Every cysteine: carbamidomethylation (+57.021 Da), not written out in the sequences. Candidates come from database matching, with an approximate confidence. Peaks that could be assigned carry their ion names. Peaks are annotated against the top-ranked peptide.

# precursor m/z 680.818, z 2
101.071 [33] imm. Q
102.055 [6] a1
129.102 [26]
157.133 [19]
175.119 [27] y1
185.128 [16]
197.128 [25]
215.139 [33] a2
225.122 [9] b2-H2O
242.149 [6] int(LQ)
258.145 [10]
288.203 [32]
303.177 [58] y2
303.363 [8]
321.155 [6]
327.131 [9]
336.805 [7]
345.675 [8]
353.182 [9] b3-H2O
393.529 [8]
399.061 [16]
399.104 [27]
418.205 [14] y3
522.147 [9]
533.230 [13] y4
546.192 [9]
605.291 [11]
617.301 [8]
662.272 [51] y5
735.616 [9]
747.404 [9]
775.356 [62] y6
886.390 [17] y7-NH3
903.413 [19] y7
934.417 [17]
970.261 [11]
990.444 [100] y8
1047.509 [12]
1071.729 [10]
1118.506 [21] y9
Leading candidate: ELQSQLEDDQR (99%)
Formula: C54H89N17O24; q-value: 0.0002; Order taken from the database: E1-L2

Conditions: The sample was prepared from Schistosoma mansoni. Reanalysis of shotgun proteomics data from dissected esophageal fragments of adult Schistosoma mansoni worms, aimed at characterising esophageal gland proteins (such as MEG proteins) as potential vaccine antigens. The original design compared esophageal fragments with the posterior male body as a reference proteome. Recorded for this sample: material: esophageal fragment of adult worm; time: adult, 45 days after mouse infection. Cleavage enzyme: trypsin. Instrument | Q Exactive HF.